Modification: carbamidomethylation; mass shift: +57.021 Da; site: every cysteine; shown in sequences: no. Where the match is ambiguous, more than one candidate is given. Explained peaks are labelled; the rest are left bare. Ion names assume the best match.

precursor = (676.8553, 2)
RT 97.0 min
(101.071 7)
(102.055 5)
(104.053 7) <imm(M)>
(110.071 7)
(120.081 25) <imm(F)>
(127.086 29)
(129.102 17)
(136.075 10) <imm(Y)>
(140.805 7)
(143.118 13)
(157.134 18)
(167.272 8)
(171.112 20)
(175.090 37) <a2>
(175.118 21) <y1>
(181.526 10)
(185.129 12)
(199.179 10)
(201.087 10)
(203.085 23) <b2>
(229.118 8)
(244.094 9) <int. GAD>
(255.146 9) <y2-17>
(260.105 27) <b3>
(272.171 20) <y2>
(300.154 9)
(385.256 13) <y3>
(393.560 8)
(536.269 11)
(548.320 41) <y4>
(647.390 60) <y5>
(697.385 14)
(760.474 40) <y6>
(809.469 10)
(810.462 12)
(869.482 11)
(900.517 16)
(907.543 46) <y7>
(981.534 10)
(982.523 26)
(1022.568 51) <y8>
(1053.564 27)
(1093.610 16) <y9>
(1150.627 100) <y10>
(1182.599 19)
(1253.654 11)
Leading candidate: AMGADFLVYLPR, very strong
Modified residues: none
Formula: C63H97N15O16S
Calculated monoisotopic mass: 1351.6958 Da
Intensity explained: 60%
Bonds covered: 10 of 11
Protein: HEAT repeat-containing protein (TGME49_229180, A0A125YUH4)
Protein's organism: Toxoplasma gondii

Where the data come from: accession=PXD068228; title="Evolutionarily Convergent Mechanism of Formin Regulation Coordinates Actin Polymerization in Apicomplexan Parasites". The sample derives from Toxoplasma gondii ME49. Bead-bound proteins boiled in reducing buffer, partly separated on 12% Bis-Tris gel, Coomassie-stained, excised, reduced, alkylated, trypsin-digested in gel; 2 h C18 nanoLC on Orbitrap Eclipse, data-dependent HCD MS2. Experimental condition: strain: ME49; extract: in-gel tryptic digest. The digest was prepared with trypsin. Note that the instrument was Orbitrap Eclipse.